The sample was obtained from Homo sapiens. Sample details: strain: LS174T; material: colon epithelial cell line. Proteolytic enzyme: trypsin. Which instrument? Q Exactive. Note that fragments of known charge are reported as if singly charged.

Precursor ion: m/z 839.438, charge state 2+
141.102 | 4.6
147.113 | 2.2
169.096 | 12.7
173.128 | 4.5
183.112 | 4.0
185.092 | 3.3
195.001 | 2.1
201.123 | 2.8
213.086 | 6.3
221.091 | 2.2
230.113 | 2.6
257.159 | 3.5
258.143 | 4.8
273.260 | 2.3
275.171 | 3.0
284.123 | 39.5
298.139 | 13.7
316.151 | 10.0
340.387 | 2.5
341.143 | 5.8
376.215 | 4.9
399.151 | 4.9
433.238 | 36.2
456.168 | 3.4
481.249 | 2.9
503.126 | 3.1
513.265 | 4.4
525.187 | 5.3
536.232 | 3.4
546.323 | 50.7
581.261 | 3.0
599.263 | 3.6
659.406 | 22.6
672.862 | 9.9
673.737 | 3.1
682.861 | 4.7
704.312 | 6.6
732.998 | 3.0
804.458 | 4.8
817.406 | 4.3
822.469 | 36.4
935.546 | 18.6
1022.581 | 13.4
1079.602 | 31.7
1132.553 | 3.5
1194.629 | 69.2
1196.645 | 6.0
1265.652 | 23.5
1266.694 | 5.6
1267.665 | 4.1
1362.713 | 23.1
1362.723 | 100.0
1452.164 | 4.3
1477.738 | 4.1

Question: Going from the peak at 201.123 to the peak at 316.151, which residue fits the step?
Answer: The peaks are 115.028 apart, matching aspartate (D) with residue mass 115.027.

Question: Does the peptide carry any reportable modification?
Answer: Modifications to report: none.

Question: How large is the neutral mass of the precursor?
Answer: Neutral mass: 1676.861 Da; formula: (m/z − 1.00728) × 2.

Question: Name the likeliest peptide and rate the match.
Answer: LSDPADGSLYILGTQK (confident)

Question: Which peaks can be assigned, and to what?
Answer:
1362.723  y13
1194.629  y11
546.323  y5
284.123  internal DPA
822.469  y7
433.238  y4
1079.602  y10
1265.652  y12
659.406  y6
935.546  y8
298.139  b3-18
1022.581  y9
169.096  internal PA
316.151  b3
672.862  y13-18^2
213.086  internal DP
341.143  internal PADG
399.151  internal DPAD
376.215  y3
804.458  y7-18
258.143  y2-17
141.102  internal PA-28
173.128  a2
1477.738  y14
183.112  b2-18
599.263  b6
257.159  y2-18
1132.553  b11
185.092  internal DP-28
275.171  y2
581.261  b6-18
201.123  b2
230.113  internal TQ
147.113  y1

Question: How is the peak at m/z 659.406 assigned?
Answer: For m/z 659.406, the assignment is y6: the last 6 residues (ILGTQK), charge 1+.

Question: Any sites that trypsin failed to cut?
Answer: None present.

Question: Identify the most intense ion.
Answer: m/z 1362.723 is y13: the last 13 residues (PADGSLYILGTQK), charge 1+.